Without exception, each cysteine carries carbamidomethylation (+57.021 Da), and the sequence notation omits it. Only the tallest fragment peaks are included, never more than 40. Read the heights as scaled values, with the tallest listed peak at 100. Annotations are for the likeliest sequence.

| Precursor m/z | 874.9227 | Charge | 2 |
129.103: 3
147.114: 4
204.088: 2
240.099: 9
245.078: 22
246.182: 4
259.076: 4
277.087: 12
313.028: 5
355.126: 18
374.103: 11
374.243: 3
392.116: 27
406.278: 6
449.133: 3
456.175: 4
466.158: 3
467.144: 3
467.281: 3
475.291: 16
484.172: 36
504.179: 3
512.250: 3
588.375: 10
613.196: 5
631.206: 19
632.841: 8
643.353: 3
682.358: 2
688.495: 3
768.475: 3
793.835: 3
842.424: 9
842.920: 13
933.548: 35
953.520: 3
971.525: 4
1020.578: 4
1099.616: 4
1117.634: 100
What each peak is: {"y1": 147.114, "y2": 246.182, "y3": 374.243, "y4": 475.291, "y5": 588.375, "y8": 933.548, "y8 2+": 467.281, "y9": 1020.578, "y10": 1117.634, "y1-H2O": 129.103, "y10-H2O": 1099.616, "b2-NH3": 240.099, "b3-NH3": 355.126, "b4-NH3": 484.172, "internal DE": 245.078, "internal QDEM": 504.179, "internal PSPTFL": 643.353}
Possible sequences:
  QQDEMPSPTFLTQVK: 90%
Modified residues: none
Molecular formula: C76H121N19O26S
Mass error: -8.1 ppm
Bond coverage: 8 of 14
Source protein: Apolipoprotein C-II (APOC2, P02655)
Residues: 27-41
Taxon: Homo sapiens
Residues the ladder does not order: Q1-M5, P8-F10

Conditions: Source organism: Homo sapiens. Ion dissociation was performed by HCD.